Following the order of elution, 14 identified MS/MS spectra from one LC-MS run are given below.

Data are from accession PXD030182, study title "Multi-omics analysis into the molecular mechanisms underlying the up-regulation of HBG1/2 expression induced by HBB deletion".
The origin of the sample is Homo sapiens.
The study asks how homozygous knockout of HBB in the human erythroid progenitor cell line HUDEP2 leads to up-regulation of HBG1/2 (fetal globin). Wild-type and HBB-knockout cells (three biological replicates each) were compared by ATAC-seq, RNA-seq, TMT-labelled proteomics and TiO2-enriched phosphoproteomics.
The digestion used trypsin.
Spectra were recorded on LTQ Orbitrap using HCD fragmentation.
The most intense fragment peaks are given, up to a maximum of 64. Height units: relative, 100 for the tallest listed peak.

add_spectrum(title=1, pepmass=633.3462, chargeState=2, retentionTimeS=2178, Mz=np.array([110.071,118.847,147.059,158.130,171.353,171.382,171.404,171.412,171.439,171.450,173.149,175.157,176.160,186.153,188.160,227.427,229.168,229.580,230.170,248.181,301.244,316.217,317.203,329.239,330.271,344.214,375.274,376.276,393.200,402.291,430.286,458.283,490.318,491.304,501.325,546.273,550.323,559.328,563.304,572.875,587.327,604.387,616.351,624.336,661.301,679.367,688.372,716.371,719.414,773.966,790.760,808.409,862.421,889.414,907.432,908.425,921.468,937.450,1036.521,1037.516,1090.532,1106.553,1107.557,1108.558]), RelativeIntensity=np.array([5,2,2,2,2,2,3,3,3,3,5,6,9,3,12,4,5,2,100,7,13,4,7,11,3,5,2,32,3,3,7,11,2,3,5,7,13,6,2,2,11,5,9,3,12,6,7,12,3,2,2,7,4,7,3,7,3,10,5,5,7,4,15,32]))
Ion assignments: cleaved tag at 230.170; y1 at 376.276; b4 at 661.301; b3 at 546.273; b6 at 889.414; b1 at 344.214; y3 at 604.387; a1 at 316.217; y2 at 491.304; parent-NH3 2+ at 624.336; y6 at 921.468; y4 at 719.414
Candidate: [TMT6plex]-NSDDIDK[TMT6plex] with an M+1 precursor, probability 95%

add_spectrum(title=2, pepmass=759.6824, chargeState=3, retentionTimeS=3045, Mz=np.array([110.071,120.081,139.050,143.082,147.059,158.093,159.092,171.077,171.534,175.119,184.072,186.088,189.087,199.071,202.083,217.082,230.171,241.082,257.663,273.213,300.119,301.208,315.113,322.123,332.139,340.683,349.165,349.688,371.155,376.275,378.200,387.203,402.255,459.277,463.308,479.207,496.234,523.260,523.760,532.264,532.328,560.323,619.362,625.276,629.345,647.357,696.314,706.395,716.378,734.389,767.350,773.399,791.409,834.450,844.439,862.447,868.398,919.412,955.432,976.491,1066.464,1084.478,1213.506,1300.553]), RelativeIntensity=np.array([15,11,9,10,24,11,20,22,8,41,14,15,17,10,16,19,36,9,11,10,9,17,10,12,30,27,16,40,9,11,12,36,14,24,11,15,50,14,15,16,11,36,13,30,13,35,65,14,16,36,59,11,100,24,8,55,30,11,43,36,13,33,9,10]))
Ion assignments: b7 at 791.409; y5 at 696.314; y6 at 767.350; b8 at 862.447; y3 at 496.234; y8 at 955.432; y1 at 175.119; b9 at 976.491; b6 at 734.389; cleaved tag at 230.171; b4 at 560.323; b5 at 647.357; y9 at 1084.478; y2-NH3 at 332.139; y7 at 868.398; y4 at 625.276; b3 at 459.277; a8 at 834.450; int. TS-H2O at 171.077; int. SE at 217.082; b1 at 301.208; int. TS at 189.087; int. NS at 202.083; b6-H2O at 716.378; y2 at 349.165; y3-NH3 at 479.207; int. AN at 186.088; a6 at 706.395; b2 at 402.255; int. NS-H2O at 184.072; a5 at 619.362; b5-H2O at 629.345; y9-H2O at 1066.464; int. FC[+71.0371] at 322.123; b7-H2O at 773.399; F immonium at 120.081; a4 at 532.328; y1-NH3 at 158.093; a1 at 273.213; int. AA at 143.082; int. SE-H2O at 199.071; y11 at 1300.553; y10 at 1213.506; b8-H2O at 844.439
Candidate: [+229.1629]-ATGTSSGANSEESTAAEFC[+71.0371]R with an M+1 precursor, probability 90%

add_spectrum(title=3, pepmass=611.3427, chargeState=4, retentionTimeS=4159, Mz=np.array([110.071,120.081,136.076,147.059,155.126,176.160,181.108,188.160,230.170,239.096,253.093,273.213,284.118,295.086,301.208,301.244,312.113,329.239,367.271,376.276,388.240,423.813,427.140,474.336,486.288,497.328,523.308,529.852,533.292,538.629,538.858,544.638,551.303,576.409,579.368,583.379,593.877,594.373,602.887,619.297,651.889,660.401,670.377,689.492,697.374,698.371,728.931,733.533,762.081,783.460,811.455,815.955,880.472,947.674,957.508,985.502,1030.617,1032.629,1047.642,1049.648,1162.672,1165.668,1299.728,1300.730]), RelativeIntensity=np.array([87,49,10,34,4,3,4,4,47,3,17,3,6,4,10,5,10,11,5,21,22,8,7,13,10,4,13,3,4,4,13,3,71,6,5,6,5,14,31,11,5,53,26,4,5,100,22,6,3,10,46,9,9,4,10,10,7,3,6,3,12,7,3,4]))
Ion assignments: b4 at 698.371; H immonium at 110.071; b3 at 551.303; y7 2+ at 660.401; F immonium at 120.081; cleaved tag at 230.170; b5 at 811.455; y6 2+ at 602.887; a4 at 670.377; y8 2+ at 728.931; b2 at 388.240; y1 at 376.276; int. HD at 253.093; y6-NH3 2+ at 594.373; y5 2+ at 538.858; a3 at 523.308; y4 2+ at 474.336; b8 2+ at 619.297; a5 at 783.460; b6 at 985.502; y8 3+ at 486.288; int. C[+71.0371]H at 312.113; Y immonium at 136.076; b1 at 301.208; a6 at 957.508; y9 2+ at 815.955; y3 2+ at 423.813; int. C[+71.0371]HD at 427.140; int. C[+71.0371]H-CO at 284.118; y2 at 733.533; y2 2+ at 367.271; y6-H2O 2+ at 593.877; y7-NH3 2+ at 651.889; b3-H2O at 533.292; y4 at 947.674; a1 at 273.213; y5-H2O 2+ at 529.852
Candidate: [+229.1629]-ASYFIC[+71.0371]HDQETIK[+229.1629]K[+229.1629] with an M+1 precursor, probability 90%

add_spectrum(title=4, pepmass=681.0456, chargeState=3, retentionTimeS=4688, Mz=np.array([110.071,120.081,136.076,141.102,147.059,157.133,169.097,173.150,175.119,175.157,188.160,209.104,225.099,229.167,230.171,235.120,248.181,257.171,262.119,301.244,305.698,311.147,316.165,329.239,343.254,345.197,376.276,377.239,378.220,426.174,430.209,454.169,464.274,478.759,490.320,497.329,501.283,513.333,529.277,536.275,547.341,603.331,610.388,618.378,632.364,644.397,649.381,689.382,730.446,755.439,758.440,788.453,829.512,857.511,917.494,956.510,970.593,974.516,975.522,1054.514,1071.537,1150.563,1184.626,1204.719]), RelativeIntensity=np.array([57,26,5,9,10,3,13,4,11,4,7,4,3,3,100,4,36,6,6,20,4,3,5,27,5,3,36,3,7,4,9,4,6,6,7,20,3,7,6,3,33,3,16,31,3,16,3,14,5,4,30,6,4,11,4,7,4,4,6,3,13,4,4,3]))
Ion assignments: cleaved tag at 230.171; H immonium at 110.071; y1 at 376.276; F immonium at 120.081; y3 at 610.388; b5 at 689.382; b8-H2O at 956.510; y2 at 513.333; b8 13C at 975.522; b2 at 464.274; b6 at 788.453; y2 2+ at 257.171; b8 at 974.516; b7 at 917.494; y3 2+ at 305.698; b1 at 377.239; b4 at 632.364
Candidate: [+229.1629]-FSPAGVEGC[+71.0371]PALPHK[+229.1629] with an M+2 precursor, probability 90%

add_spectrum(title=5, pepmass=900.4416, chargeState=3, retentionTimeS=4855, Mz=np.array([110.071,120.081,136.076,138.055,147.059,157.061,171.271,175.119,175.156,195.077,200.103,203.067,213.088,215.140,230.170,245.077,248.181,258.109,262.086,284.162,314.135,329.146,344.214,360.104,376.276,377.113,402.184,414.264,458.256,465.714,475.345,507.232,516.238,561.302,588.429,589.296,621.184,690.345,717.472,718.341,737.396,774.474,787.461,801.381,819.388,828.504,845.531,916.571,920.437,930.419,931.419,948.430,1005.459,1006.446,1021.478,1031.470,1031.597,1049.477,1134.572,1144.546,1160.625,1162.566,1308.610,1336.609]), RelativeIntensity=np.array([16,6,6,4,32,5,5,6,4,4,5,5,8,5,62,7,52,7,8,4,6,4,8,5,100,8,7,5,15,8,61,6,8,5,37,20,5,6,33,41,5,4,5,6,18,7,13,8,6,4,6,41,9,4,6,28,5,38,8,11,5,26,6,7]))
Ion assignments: y1 at 376.276; cleaved tag at 230.170; y2 at 475.345; b6 at 948.430; b4 at 718.341; b7 at 1049.477; y3 at 588.429; y4 at 717.472; b7-H2O at 1031.470; b8 at 1162.566; b3 at 589.296; b5 at 819.388; b2 at 458.256; y5 at 845.531; b8-H2O at 1144.546; a8 at 1134.572; int. C[+71.0371]SD at 377.113; y6 at 916.571; int. C[+71.0371]S at 262.086; b1 at 344.214; int. DE at 245.077; y5-NH3 at 828.504; int. QE at 258.109; b9 at 1336.609; a9 at 1308.610; b5-H2O at 801.381; a4 at 690.345; a6 at 920.437; a7 at 1021.478; b6-H2O 13C at 931.419; int. SD at 203.067; y5-H2O 2+ at 414.264; int. AQ at 200.103; y7 at 1031.597; int. DED at 360.104; a3 at 561.302; int. TL at 215.140; b6-H2O at 930.419; int. AQE at 329.146
Candidate: [+229.1629]-NNMETETLC[+71.0371]SDEDAQELVK[+229.1629] with an M+1 precursor, probability 90%

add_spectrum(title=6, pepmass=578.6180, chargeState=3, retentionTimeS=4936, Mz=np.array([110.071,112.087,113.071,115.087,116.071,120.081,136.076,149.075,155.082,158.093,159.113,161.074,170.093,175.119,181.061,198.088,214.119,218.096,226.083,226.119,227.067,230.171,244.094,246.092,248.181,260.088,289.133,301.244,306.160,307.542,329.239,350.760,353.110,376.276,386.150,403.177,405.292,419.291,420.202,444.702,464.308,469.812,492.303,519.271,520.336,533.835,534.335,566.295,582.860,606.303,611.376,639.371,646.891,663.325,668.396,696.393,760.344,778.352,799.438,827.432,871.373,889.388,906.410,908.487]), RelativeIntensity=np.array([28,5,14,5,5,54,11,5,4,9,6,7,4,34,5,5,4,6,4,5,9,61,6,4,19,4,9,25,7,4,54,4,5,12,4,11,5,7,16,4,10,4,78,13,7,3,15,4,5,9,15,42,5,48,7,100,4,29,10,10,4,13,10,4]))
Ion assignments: b4 at 696.393; b2 at 492.303; cleaved tag at 230.171; F immonium at 120.081; b1 at 329.239; y6 at 663.325; b3 at 639.371; y1 at 175.119; y7 at 778.352; a1 at 301.244; y3 at 420.202; a3 at 611.376; y8-NH3 at 889.388; y4 at 519.271; Y immonium at 136.076; y3-NH3 at 403.177; b5 at 827.432; a2 at 464.308; a5 at 799.438; y8 at 906.410; y1-NH3 at 158.093; y5 at 606.303; y2-NH3 at 289.133; y2 at 306.160; a4 at 668.396; int. NM-CO at 218.096; int. QD at 244.094; R-NH3 immonium at 112.087; int. NM at 246.092; y8-H2O 2+ at 444.702; int. DGS at 260.088; y7-H2O at 760.344; int. VN at 214.119
Candidate: [TMT6plex]-VYFGMQDGSVNMR with an M+1 precursor, probability 99%

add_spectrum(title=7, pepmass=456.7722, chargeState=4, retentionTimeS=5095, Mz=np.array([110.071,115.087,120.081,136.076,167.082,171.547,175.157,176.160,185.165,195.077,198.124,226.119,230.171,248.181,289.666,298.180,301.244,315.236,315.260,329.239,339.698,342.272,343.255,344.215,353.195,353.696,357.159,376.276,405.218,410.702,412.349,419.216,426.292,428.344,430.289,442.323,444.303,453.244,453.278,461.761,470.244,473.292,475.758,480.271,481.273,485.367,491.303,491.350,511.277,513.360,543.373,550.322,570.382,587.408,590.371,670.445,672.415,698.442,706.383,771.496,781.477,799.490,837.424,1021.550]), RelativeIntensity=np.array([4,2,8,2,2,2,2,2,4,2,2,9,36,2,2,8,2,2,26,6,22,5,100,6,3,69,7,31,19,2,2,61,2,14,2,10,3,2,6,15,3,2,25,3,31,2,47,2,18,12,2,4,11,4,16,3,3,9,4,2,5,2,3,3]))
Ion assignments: b4 2+ at 353.696; b5 2+ at 419.216; y2 at 491.303; cleaved tag at 230.171; y1 at 376.276; b2 at 481.273; b6 2+ at 475.758; b7 2+ at 511.277; y3 at 590.371; int. PQ at 226.119; int. PQM at 357.159; a2 at 453.278; b1 at 344.215; b4 at 706.383; H immonium at 110.071; b7 at 1021.550; b5 at 837.424; int. PQMI at 470.244; int. PQ-CO at 198.124; b3 2+ at 289.666; b5-NH3 2+ at 410.702; y2-H2O at 473.292
Candidate: [TMT6plex]-NHPQMIAVLVDK[TMT6plex] with an M+1 precursor, probability 99%

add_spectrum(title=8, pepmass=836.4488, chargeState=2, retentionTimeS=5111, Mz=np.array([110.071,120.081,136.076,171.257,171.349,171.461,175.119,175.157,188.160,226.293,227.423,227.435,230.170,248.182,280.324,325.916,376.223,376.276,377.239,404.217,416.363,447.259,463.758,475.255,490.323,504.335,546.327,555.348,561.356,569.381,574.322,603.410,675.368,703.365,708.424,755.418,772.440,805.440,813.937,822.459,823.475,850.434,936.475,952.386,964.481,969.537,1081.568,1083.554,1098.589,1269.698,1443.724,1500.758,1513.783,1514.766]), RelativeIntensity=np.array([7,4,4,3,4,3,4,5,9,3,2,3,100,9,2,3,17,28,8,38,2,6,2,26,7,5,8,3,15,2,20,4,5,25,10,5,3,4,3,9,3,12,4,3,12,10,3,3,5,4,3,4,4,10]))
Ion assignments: cleaved tag at 230.170; b1 at 404.217; y1 at 376.276; b2 at 475.255; b4 at 703.365; b3 at 574.322; a1 at 376.223; y3 at 561.356; b6 at 964.481; b5 at 850.434; y4 at 708.424; y6 at 969.537; a3 at 546.327; a2 at 447.259; a4 at 675.368; y7 at 1098.589; y2 at 504.335; F immonium at 120.081; y5-NH3 at 805.440
Candidate: [+229.1629]-C[+71.0371]AVEFNFGQK[+229.1629], probability 90%

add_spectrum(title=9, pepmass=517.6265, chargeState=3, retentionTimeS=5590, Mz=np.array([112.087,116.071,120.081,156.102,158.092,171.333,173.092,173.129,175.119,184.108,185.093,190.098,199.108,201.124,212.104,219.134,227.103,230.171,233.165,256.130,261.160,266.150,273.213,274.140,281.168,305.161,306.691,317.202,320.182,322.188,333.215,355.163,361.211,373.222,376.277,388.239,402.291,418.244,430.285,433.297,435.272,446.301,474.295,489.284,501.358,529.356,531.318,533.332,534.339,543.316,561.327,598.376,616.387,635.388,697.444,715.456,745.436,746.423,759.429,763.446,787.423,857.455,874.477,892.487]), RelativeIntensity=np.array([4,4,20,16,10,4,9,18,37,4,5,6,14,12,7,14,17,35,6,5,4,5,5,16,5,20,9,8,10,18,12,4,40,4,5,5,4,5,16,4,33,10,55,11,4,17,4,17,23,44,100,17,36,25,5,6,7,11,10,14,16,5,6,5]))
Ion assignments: b3 at 561.327; b2 at 474.295; b3-H2O at 543.316; b1 at 361.211; y1 at 175.119; cleaved tag at 230.171; y3 at 435.272; y5 at 635.388; y4 at 534.339; F immonium at 120.081; y2-NH3 at 305.161; int. LS-CO at 173.129; y2 at 322.188; a3 at 533.332; int. PE at 227.103; b5 at 787.423; int. PE-CO at 199.108; y6 at 763.446; a1 at 333.215; int. LS at 201.124; y6-NH3 at 746.423; a5 at 759.429; a2 at 446.301; y1-NH3 at 158.092; y6-H2O at 745.436; y7-H2O at 874.477; int. IF-CO at 233.165; int. SP at 185.093; y3-NH3 at 418.244; y7 at 892.487; int. IF at 261.160; R-NH3 immonium at 112.087; y6-H2O 2+ at 373.222; int. PEQ at 355.163
Candidate: [TMT6plex]-MLSPEQTVIFR with an M+1 precursor, probability 99%

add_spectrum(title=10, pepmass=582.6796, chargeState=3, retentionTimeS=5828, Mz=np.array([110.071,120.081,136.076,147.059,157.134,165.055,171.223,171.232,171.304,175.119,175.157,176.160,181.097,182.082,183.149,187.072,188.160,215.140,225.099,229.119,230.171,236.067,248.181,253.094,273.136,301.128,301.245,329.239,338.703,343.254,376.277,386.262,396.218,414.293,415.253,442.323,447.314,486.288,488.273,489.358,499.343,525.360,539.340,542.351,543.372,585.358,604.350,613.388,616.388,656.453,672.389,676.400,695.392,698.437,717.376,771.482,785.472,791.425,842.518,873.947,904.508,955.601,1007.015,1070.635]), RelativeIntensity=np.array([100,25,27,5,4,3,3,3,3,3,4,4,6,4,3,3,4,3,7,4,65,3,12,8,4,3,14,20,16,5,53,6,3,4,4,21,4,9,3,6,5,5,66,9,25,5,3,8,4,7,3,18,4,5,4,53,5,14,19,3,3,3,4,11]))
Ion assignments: H immonium at 110.071; y2 at 539.340; cleaved tag at 230.171; y1 at 376.277; b5 at 771.482; Y immonium at 136.076; b3 at 543.372; b2 at 442.323; b1 at 329.239; b6 at 842.518; y3 at 676.400; y3 2+ at 338.703; y4 at 791.425; a1 at 301.245; b8 at 1070.635; int. DH at 253.094; b4 at 656.453; int. DH-CO at 225.099; b3-H2O at 525.360; int. HY-CO at 273.136; int. LD at 229.119; b7 at 955.601; y5 at 904.508; int. HY at 301.128; int. LT at 215.140; y6 2+ at 488.273; int. DA at 187.072; b9 2+ at 604.350; y4 2+ at 396.218
Candidate: [TMT6plex]-VLTLDALDHYK[TMT6plex], probability 99%

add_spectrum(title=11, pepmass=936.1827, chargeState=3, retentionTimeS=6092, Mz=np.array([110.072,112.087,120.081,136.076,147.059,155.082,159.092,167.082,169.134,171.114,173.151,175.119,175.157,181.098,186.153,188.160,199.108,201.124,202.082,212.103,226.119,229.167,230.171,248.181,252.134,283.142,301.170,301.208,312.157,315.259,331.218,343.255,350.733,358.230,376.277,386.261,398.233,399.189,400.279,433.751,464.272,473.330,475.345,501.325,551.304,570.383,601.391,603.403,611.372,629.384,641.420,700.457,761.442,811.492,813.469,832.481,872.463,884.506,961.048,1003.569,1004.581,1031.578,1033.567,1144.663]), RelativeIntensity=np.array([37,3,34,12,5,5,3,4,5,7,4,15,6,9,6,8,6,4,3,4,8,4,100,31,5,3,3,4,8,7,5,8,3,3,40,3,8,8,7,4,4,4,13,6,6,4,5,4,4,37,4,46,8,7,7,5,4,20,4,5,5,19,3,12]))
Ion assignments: cleaved tag at 230.171; y4 at 700.457; y1 at 376.277; b4 at 629.384; F immonium at 120.081; b7 at 884.506; b8 at 1031.578; y2 at 475.345; b9 at 1144.663; int. PTAE at 399.189; b6 at 813.469; b2 at 400.279; y5-NH3 at 811.492; b3 at 501.325; a4 at 601.391; a3 at 473.330; y3 at 603.403; b4-H2O at 611.372; y4 2+ at 350.733
Candidate: [TMT6plex]-GITQPSAFIPTAESNSFQPQVK[TMT6plex] with an M+1 precursor, probability 98%

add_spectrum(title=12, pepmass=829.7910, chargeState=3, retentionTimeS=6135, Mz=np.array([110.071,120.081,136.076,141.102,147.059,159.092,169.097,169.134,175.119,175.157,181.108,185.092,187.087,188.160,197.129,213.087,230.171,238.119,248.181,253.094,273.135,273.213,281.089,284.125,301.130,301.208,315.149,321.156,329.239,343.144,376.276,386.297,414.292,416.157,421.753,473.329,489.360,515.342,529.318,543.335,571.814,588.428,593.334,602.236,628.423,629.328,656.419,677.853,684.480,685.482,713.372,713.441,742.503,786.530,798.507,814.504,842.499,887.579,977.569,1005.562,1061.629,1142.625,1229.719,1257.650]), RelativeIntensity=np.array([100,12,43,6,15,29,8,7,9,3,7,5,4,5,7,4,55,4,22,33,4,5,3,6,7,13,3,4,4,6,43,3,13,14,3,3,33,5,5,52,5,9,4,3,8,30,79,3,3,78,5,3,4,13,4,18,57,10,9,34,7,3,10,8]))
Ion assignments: H immonium at 110.071; b4 at 656.419; y4 at 685.482; b5 at 842.499; cleaved tag at 230.171; b3 at 543.335; y1 at 376.276; Y immonium at 136.076; b6 at 1005.562; int. HD at 253.094; y2 at 489.360; b8 2+ at 629.328; W immonium at 159.092; a5 at 814.504; int. YHD at 416.157; b1 at 301.208; b2 at 414.292; y5 at 786.530; y6 at 887.579; y9 at 1229.719; a6 at 977.569; y3 at 588.428; a4 at 628.423; int. PA at 169.097; b8 at 1257.650; int. YH at 301.130; int. PV-CO at 169.134; y7 at 1061.629; int. PV at 197.129; int. PAC[+71.0371] at 343.144; int. PA-CO at 141.102; int. DPA at 284.125; b7 2+ at 571.814; a1 at 273.213; int. DP-CO at 185.092; b10 2+ at 713.372; a3 at 515.342; int. DP at 213.087; int. YH-CO at 273.135; int. WYHD at 602.236; b9 2+ at 677.853; a2 at 386.297; b7 at 1142.625
Candidate: [+229.1629]-AIELWYHDPAC[+71.0371]TTPVLK[+229.1629] with an M+1 precursor, probability 90%

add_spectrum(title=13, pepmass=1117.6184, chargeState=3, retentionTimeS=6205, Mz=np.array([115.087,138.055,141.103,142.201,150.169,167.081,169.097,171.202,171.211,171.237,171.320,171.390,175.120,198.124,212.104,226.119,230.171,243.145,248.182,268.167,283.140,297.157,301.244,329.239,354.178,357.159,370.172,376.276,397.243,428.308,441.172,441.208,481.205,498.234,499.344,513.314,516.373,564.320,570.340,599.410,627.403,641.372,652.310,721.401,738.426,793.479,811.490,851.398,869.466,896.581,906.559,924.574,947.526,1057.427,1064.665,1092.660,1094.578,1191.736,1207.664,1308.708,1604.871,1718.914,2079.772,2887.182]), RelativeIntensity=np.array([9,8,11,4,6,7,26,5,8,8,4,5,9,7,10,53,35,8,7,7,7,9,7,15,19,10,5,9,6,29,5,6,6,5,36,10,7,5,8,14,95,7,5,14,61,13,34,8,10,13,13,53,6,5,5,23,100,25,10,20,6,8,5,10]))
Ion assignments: y10 at 1094.578; b4 at 627.403; y7 at 738.426; b7 at 924.574; int. QP at 226.119; b3 at 499.344; cleaved tag at 230.171; b6 at 811.490; b2 at 428.308; int. PA at 169.097; b10 at 1191.736; b9 at 1092.660; y12 at 1308.708; int. PQQ at 354.178; b1 at 329.239; y7-NH3 at 721.401; a4 at 599.410; a7 at 896.581; b6-H2O at 793.479; b7-H2O at 906.559; int. PA-CO at 141.103; int. GGP at 212.104; y11 at 1207.664; y8 at 869.466; y4 at 513.314; int. PQM at 357.159; y1 at 175.120; int. AQP at 297.157; y5 at 570.340; y17 at 1718.914; int. GPQ at 283.140; a1 at 301.244; int. PAV at 268.167; int. QP-CO at 198.124; y6 at 641.372; y15 at 1604.871; int. PQQS at 441.208; a9 at 1064.665; int. PQQSG at 498.234
Candidate: [TMT6plex]-VVAQPSLPAVPQQSGGPAQTLPQMPAGPQIR with an M+1 precursor, probability 98%

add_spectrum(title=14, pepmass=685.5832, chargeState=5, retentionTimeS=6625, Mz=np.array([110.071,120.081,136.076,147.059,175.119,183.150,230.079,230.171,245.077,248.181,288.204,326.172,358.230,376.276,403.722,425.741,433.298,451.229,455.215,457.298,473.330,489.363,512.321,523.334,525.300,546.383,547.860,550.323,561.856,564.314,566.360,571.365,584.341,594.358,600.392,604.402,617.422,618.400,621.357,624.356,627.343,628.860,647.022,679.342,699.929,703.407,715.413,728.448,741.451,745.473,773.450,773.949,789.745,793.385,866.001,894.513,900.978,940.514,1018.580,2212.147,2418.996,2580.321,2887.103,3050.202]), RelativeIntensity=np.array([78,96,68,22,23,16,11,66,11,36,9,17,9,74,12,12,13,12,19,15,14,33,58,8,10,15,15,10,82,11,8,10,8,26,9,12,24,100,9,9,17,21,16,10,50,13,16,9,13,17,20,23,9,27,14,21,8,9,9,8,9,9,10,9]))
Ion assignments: b7 2+ at 618.400; b6 2+ at 561.856; H immonium at 110.071; y1 at 376.276; Y immonium at 136.076; cleaved tag at 230.171; b5 2+ at 512.321; b8 2+ at 699.929; y2 at 489.363; y3 at 617.422; b9 2+ 13C at 773.949; b11 2+ at 894.513; b9 2+ at 773.450; int. EPID at 455.215; y4 at 745.473; int. PID at 326.172; int. DE at 245.077; y3-NH3 at 600.392; y4-NH3 at 728.448; y6 at 1018.580
Candidate: [+229.1629]-K[+229.1629]HGLEVIYM[+15.9949]IEPIDEYC[+71.0371]VQQLK[+229.1629] with an M+1 precursor, probability 90%